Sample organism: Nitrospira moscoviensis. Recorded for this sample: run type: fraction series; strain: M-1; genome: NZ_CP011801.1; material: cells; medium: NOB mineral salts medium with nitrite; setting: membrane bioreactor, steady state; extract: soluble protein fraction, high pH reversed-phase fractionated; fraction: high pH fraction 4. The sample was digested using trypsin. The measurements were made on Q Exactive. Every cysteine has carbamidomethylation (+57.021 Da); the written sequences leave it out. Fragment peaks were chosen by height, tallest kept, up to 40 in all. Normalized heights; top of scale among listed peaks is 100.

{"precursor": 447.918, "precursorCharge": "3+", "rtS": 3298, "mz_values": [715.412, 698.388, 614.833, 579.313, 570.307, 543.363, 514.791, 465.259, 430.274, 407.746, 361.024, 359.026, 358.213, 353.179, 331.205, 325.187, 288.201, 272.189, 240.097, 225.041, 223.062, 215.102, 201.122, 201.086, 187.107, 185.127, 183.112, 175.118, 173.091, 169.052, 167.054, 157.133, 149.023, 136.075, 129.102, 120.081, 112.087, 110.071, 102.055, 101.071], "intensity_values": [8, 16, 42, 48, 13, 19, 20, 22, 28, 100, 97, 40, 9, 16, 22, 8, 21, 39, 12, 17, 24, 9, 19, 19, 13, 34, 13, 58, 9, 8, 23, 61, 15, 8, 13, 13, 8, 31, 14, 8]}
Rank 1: LAEVDVGDVLRR (near certain, 99%)
Mods: none; Formula: C57H100N18O19; Calculated mass: 1340.7412 Da; Cleavages seen: 8 of 11; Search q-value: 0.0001; Measured neutral mass: 1340.732 Da; Residues the ladder does not order: G7-D8, V9-R11
Peaks accounted for: y7^2+ (407.75), a2 (157.13), y1 (175.12), y10^2+ (579.31), y11^2+ (614.83), y4^2+ (272.19), b2 (185.13), y8^2+ (465.26), y9^2+ (514.79), y4 (543.36), int. AE (201.09), y6-NH3 (698.39), imm(E) (102.06), y10-H2O^2+ (570.31), int. VD-CO (187.11), int. VD (215.10), y6^2+ (358.21), int. AE-CO (173.09), y6 (715.41), imm(R-NH3) (112.09)